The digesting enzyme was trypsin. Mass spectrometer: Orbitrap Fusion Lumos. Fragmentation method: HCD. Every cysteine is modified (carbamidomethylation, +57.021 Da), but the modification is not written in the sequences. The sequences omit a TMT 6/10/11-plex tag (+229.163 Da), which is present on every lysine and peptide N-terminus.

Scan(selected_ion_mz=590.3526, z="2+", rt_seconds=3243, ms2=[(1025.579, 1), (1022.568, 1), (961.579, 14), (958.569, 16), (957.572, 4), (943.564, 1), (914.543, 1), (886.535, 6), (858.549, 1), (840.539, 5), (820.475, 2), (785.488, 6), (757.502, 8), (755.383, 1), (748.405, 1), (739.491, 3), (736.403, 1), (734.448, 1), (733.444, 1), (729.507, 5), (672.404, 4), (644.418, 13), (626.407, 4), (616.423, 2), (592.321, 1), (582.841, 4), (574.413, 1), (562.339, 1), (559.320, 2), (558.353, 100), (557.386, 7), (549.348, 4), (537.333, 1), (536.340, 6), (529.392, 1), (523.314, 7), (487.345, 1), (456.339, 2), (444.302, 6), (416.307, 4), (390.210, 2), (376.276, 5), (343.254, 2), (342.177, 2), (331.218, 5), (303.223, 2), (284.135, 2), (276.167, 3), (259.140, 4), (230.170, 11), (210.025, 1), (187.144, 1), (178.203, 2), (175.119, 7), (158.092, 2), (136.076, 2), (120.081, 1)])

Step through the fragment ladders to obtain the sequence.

Precursor m/z = 590.3526, charge = 2+, neutral mass = 1178.691 Da.

The y series goes from the C-terminus, and its starting value is water plus a proton (19.018):
y1 175.119: +156.101 = R
y2 276.167: +101.048 = T
y? 736.403: +460.236 = a gap of unknown composition
Difference between MH+ and the last y ion: 443.29 = possibly L/I + T, after taking off the terminal +229.16

b series, N-terminal end first, starting from the mass of a proton (1.007):
b1 331.218: +330.211 = T with the terminal +229.16
b2 444.302: +113.084 = L/I
b3 557.386: +113.084 = L/I
b4 644.418: +87.032 = S
b5 757.502: +113.084 = L/I
Subtracting water and the last b ion from MH+: 404.19 = a gap of unknown composition

From b 757.502, y 276.167 and the neutral mass: 147.04 = M(+15.99)

TILSLM[Oxidation]TR is the matched peptide, and its calculated mass is 1178.690 Da. These steps cannot tell L from I.

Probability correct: 0.99
Annotation: 558.353 is precursor-CH4SO 2+, 644.418 is b4, 230.170 is intact tag, 757.502 is b5, 557.386 is b3, 175.119 is y1, 785.488 is y7-CH4SO, 444.302 is b2, 886.535 is b6-H2O, 331.218 is b1, 729.507 is a5, 840.539 is b6-CH4SO, 259.140 is y2-NH3, 672.404 is y6-CH4SO, 626.407 is b4-H2O, 416.307 is a2, 739.491 is b5-H2O, 276.167 is y2, 616.423 is a4, 158.092 is y1-NH3, 303.223 is a1, 559.320 is y5-CH4SO, 736.403 is y6, 529.392 is a3